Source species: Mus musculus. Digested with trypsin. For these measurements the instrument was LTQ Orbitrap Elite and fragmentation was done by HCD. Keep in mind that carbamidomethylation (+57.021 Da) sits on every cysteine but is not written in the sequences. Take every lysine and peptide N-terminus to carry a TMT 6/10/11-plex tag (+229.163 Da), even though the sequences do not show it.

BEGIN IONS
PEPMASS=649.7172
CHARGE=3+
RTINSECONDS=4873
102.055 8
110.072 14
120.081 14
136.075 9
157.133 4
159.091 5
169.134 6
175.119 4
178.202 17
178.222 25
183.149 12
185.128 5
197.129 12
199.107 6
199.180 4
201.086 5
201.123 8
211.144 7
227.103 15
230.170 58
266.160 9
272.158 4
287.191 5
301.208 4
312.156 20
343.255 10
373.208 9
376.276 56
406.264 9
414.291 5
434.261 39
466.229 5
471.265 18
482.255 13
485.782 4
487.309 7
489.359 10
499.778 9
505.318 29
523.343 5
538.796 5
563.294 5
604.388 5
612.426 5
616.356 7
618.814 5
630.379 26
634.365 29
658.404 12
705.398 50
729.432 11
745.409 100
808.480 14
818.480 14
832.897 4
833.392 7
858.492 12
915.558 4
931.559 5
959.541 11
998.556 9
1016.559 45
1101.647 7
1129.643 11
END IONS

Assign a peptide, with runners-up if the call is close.
GFPVDLTGLIAEEK
Reliability: 0.90
Runners-up: -

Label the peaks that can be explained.
  376.276 y1
  505.318 y2
  634.365 y3
  705.398 y4
  818.480 y5
  931.559 y6
  287.191 b1
  434.261 b2
  630.379 b4
  745.409 b5
  858.492 b6
  959.541 b7
  1016.559 b8
  1129.643 b9
  487.309 y2-H2O
  616.356 y3-H2O
  998.556 b8-H2O
  406.264 a2
  1101.647 a9
  157.133 internal-IA-CO
  169.134 internal-PV-CO
  185.128 internal-IA
  197.129 internal-PV
  201.086 internal-AE
  272.158 internal-LTG
  312.156 internal-PVD
  102.055 Imm-E
  120.081 Imm-F
  230.170 intact tag

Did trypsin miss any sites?
No site was missed.

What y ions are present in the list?
y1, y2, y3, y4, y5 and y6.

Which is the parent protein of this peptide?
Alanine--tRNA ligase, cytoplasmic (Aars1, Q8BGQ7), residues 419 to 432.

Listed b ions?
b1, b2, b4, b5, b6, b7, b8 and b9.